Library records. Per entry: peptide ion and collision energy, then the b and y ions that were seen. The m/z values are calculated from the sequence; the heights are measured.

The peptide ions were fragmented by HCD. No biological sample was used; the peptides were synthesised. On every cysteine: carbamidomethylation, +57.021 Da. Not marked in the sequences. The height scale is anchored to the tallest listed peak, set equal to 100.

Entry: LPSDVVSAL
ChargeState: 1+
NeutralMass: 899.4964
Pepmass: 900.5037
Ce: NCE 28
msms:
  - [203.139, 3, "y2"]
  - [211.144, 9, "b2"]
  - [298.176, 4, "b3"]
  - [389.239, 4, "y4"]
  - [413.203, 45, "b4"]
  - [512.271, 100, "b5"]
  - [611.340, 90, "b6"]
  - [698.372, 19, "b7"]
  - [769.409, 35, "b8"]
  - [787.420, 17, "y8"]

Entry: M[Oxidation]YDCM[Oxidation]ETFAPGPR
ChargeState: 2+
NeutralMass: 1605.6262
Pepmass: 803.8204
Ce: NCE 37
msms:
  - [175.119, 7, "y1"]
  - [272.172, 6, "y2"]
  - [311.106, 17, "b2"]
  - [329.193, 8, "y3"]
  - [426.246, 100, "y4"]
  - [497.283, 40, "y5"]
  - [586.164, 4, "b4"]
  - [644.352, 33, "y6"]
  - [745.399, 42, "y7"]
  - [874.442, 36, "y8"]
  - [1021.477, 5, "y9"]
  - [1181.508, 4, "y10"]
  - [1296.535, 6, "y11"]

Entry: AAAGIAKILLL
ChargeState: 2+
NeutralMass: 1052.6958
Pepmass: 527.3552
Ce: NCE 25
msms:
  - [132.102, 43, "y1"]
  - [143.081, 48, "b2"]
  - [214.119, 21, "b3"]
  - [245.186, 48, "y2"]
  - [271.140, 28, "b4"]
  - [348.724, 4, "b8++"]
  - [358.270, 3, "y3"]
  - [384.224, 29, "b5"]
  - [392.289, 5, "y7++"]
  - [405.266, 17, "b9++"]
  - [455.261, 11, "b6"]
  - [456.318, 10, "y9++"]
  - [461.808, 8, "b10++"]
  - [471.354, 2, "y4"]
  - [491.837, 2, "y10++"]
  - [583.356, 6, "b7"]
  - [599.449, 16, "y5"]
  - [670.486, 87, "y6"]
  - [696.440, 34, "b8"]
  - [783.570, 15, "y7"]
  - [809.524, 100, "b9"]
  - [840.592, 46, "y8"]
  - [911.629, 42, "y9"]
  - [922.608, 49, "b10"]
  - [982.666, 2, "y10"]

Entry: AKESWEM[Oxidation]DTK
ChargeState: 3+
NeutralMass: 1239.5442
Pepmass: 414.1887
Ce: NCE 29
msms:
  - [147.113, 28, "y1"]
  - [200.139, 26, "b2"]
  - [248.160, 100, "y2"]
  - [255.615, 1, "y4++"]
  - [301.650, 8, "b5++"]
  - [329.182, 12, "b3"]
  - [363.187, 34, "y3"]
  - [413.176, 1, "y6++"]
  - [416.214, 11, "b4"]
  - [510.223, 72, "y4"]
  - [585.261, 10, "y9++"]
  - [602.293, 18, "b5"]
  - [639.265, 49, "y5"]
  - [731.336, 7, "b6"]
  - [825.345, 4, "y6"]
  - [912.377, 2, "y7"]
  - [1041.419, 1, "y8"]

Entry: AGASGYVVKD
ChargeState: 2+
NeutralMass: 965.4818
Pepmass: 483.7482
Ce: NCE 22
msms:
  - [129.066, 49, "b2"]
  - [134.045, 12, "y1"]
  - [200.103, 53, "b3"]
  - [262.140, 100, "y2"]
  - [287.135, 30, "b4"]
  - [344.156, 9, "b5"]
  - [361.208, 38, "y3"]
  - [384.200, 8, "y7++"]
  - [417.229, 18, "b9++"]
  - [419.719, 37, "y8++"]
  - [448.230, 11, "y9++"]
  - [460.277, 26, "y4"]
  - [507.220, 14, "b6"]
  - [606.288, 27, "b7"]
  - [623.340, 20, "y5"]
  - [680.361, 65, "y6"]
  - [705.357, 45, "b8"]
  - [767.393, 90, "y7"]
  - [833.452, 3, "b9"]
  - [838.430, 37, "y8"]
  - [895.452, 39, "y9"]